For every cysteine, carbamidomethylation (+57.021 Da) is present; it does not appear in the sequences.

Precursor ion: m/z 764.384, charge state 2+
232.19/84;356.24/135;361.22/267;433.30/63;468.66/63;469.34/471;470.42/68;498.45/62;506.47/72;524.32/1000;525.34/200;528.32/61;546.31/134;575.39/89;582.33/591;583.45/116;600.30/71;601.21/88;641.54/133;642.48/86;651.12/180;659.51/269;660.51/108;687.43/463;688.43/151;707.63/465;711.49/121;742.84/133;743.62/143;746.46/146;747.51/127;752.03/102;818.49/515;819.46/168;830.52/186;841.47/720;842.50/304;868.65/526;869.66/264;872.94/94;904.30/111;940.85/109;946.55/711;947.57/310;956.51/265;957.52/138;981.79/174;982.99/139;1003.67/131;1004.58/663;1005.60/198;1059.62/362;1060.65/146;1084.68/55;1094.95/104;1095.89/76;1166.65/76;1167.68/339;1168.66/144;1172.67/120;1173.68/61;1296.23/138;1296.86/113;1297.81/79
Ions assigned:
232.19 → y2 +GR
361.22 → y3 +E
524.32 → y4 +Y
687.43 → y5 +Y
818.49 → y6 +M
946.55 → y7 +Q
1059.62 → y8 +L
1172.67 → y9 +L
651.12 → y10²⁺ +Q
707.63 → y11²⁺ +L
356.24 → b3 +[Carbamyl]-ALQ
469.34 → b4 +L
582.33 → b5 +L
841.47 → b7 +QM
1004.58 → b8 +Y
1167.68 → b9 +Y
470.42 → b4+i
525.34 → y4+i
583.45 → b5+i
688.43 → y5+i
819.46 → y6+i
842.50 → b7+i
947.57 → y7+i
1005.60 → b8+i
1060.65 → y8+i
1168.66 → b9+i
1173.68 → y9+i
Possible sequences: {"[Carbamyl]-ALQLLQMYYEGR": "90%"}
Formula: C68H106N18O20S; Intensity explained: 65%; Cleavages seen: 10 of 11

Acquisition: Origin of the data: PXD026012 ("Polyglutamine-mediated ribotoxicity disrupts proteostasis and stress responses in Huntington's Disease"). The study's record names Homo sapiens and Mus musculus. Sample details: method: CID, ion trap MS/MS peak list (MaxQuant). Digestion protease: trypsin. The fragment scans are low resolution (about ±0.5 m/z).